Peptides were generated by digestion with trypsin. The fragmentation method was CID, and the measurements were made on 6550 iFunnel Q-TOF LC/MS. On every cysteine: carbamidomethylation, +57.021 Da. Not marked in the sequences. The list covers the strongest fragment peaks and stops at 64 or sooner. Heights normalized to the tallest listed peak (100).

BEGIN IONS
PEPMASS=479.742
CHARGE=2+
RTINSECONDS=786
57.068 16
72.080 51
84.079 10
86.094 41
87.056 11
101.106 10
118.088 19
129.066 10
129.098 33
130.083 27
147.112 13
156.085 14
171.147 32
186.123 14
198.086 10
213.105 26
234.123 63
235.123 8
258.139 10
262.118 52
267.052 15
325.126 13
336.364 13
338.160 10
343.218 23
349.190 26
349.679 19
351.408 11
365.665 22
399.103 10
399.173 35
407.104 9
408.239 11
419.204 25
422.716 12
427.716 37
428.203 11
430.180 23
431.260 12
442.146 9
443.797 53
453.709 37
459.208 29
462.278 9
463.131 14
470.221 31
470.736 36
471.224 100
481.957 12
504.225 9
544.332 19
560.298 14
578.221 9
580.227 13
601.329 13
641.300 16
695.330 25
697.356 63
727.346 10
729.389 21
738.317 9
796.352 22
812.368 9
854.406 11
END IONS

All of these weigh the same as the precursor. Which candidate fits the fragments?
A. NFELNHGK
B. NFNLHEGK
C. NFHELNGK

Best fit: C
Counting the matched b and y ions gives 6 for A, 6 for B and 10 for C.

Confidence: very strong, 99%
Ion assignments: 471.224 [precursor-NH3++], 234.123 [a(2)], 697.356 [y(6)], 262.118 [b(2)], 86.094 [imm. L/I], 470.736 [precursor-H2O++], 399.173 [b(3)], 130.083 [y(1)-NH3], 349.190 [y(6)++], 641.300 [b(5)], 186.123 [y(2)-H2O], 560.298 [y(5)], 147.112 [y(1)], 431.260 [y(4)], 422.716 [y(7)++], 87.056 [a(1)], 101.106 [imm. K], 738.317 [b(6)-NH3], 812.368 [b(7)]